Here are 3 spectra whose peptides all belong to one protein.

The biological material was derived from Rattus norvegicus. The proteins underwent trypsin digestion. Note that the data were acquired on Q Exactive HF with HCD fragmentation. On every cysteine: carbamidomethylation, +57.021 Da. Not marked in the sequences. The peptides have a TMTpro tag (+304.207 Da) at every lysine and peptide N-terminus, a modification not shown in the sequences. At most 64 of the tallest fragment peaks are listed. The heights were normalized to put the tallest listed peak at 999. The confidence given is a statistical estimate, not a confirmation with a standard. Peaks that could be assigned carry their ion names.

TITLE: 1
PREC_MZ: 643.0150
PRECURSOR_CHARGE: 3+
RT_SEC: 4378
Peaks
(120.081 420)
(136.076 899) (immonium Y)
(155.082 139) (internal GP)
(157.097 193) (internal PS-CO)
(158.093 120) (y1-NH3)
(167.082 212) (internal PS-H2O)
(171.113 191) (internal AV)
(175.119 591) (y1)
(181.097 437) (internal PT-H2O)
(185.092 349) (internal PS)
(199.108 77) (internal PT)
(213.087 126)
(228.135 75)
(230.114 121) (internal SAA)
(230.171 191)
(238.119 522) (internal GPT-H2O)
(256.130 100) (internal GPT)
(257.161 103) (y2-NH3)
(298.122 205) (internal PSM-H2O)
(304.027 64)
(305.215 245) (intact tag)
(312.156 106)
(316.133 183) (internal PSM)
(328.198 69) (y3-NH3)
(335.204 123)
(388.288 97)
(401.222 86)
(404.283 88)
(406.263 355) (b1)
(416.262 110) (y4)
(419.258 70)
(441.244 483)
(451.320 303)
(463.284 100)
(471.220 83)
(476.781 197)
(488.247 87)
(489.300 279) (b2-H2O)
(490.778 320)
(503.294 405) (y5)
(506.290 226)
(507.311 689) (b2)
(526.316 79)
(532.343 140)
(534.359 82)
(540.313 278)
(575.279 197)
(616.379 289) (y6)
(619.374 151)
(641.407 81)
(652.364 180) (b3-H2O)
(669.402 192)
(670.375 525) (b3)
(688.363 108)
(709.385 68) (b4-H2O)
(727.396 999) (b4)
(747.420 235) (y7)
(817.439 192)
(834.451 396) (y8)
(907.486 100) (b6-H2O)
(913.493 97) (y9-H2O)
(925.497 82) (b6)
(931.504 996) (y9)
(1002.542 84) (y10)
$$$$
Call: TTYGPTAPSMISAAVR (prob. 0.99)

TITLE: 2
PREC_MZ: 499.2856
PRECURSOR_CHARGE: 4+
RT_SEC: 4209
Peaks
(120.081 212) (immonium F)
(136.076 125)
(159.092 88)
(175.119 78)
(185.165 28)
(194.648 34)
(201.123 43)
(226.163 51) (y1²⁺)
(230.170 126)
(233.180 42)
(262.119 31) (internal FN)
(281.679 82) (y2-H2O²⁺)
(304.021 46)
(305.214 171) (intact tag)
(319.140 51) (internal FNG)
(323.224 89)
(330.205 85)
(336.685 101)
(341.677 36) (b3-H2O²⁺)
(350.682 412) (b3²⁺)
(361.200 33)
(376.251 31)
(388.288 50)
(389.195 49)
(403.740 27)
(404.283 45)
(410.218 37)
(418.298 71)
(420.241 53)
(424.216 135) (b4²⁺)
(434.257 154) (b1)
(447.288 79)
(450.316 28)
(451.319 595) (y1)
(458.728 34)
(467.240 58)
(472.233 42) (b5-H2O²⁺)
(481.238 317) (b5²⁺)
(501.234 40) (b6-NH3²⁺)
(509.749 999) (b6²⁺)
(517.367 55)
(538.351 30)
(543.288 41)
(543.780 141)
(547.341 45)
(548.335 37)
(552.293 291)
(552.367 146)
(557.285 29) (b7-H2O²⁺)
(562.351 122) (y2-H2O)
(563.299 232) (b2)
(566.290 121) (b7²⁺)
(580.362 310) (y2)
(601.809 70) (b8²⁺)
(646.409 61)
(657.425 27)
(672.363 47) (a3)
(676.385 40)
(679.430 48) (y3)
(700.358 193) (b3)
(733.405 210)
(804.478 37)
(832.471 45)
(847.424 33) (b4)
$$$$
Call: EEHFNGIALVEK (prob. 0.99)

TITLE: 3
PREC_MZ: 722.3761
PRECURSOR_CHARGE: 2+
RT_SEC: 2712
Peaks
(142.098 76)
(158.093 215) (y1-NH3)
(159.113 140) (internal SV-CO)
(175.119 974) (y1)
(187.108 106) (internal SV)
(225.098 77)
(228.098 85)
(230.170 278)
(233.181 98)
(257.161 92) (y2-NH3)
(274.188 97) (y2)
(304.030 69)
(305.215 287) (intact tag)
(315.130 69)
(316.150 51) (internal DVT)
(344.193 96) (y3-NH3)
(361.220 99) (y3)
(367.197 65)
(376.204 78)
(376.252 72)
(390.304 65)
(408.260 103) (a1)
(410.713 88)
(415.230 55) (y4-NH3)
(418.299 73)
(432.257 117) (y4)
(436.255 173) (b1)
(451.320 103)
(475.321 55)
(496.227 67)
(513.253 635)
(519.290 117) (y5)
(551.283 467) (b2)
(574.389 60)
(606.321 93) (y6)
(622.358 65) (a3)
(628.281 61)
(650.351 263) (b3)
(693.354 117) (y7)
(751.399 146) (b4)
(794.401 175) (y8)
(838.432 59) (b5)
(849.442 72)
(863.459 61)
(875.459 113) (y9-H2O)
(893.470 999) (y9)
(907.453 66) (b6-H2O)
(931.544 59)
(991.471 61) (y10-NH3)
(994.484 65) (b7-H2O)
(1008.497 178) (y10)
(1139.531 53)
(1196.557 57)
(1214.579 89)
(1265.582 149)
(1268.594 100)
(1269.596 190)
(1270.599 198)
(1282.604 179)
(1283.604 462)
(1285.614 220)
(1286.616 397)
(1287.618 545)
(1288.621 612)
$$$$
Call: MDVTSSSASVR (prob. 0.99)
Likely also present: LGVIEDHSNR, charge 2, m/z 722.40; its peaks: b2 475.321, y4 513.253, b3 574.389, y5 628.281, b6 931.544

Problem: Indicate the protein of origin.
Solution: Aldo-keto reductase family 7 member A3 (Akr7a3, P38918).

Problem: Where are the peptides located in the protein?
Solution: MDVTSSSASVR (19-29), EEHFNGIALVEK (235-246), TTYGPTAPSMISAAVR (250-265).

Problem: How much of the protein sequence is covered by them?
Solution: 39 of the 327 residues, or 12%.